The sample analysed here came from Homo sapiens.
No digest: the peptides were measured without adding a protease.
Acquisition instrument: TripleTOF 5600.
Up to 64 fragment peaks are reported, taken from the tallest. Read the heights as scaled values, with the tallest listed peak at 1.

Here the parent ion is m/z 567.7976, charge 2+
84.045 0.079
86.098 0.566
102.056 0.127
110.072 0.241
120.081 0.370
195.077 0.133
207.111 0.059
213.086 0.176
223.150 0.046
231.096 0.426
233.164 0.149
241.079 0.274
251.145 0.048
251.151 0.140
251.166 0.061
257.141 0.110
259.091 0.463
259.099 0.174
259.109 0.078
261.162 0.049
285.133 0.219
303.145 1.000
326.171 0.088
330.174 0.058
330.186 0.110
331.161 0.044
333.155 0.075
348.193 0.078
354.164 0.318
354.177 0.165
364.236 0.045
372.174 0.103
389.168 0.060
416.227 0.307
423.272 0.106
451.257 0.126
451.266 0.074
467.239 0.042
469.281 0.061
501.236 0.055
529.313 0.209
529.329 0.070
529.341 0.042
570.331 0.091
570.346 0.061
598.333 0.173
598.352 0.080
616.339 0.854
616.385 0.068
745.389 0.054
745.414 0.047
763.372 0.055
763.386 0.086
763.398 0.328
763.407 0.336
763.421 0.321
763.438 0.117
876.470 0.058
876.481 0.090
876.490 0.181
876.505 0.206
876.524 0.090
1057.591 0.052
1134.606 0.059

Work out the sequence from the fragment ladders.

Precursor: m/z 567.7976; charge: 2+; neutral mass: 1133.581 Da.

y ions, from the C-terminus, starting at water plus a proton (19.018):
y2 303.145: +284.127 = a gap (could be F + H, in either order)
y3 416.227: +113.082 = L/I
y4 529.313: +113.086 = L/I
y5 616.339: +87.026 = S
y6 763.407: +147.068 = F
y7 876.505: +113.098 = L/I
Remaining mass between the last y ion and MH+: 258.08 = maybe E + E

b series, read from the N-terminus, starting from a proton (1.007):
b2 259.091: +258.084 = maybe E + E
b3 372.174: +113.083 = L/I

Sequence with mass gaps: <gap 258.084>LFSLL<gap 284.127>. L is written for L/I.

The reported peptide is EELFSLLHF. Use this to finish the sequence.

- EE: calculated 258.085, observed 258.084
- HF: calculated 284.127, observed 284.127
Whole peptide: calculated 1133.576 Da, measured 1133.581.

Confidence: confident
What each peak is: 303.145: y2, 416.227: y3, 529.313: y4, 616.339: y5, 763.407: y6, 876.505: y7, 259.091: b2, 372.174: b3, 285.133: y2-H2O, 598.333: y5-H2O, 745.414: y6-H2O, 241.079: b2-H2O, 354.164: b3-H2O, 501.236: b4-H2O, 102.056: a1, 231.096: a2, 223.150: int(LH-CO), 233.164: int(LF-CO), 251.151: int(LH), 261.162: int(LF), 330.174: int(LFS-H2O), 348.193: int(LFS), 364.236: int(LLH), 451.266: int(SLLH), 84.045: imm(E-H2O), 86.098: imm(L/I), 110.072: imm(H), 120.081: imm(F)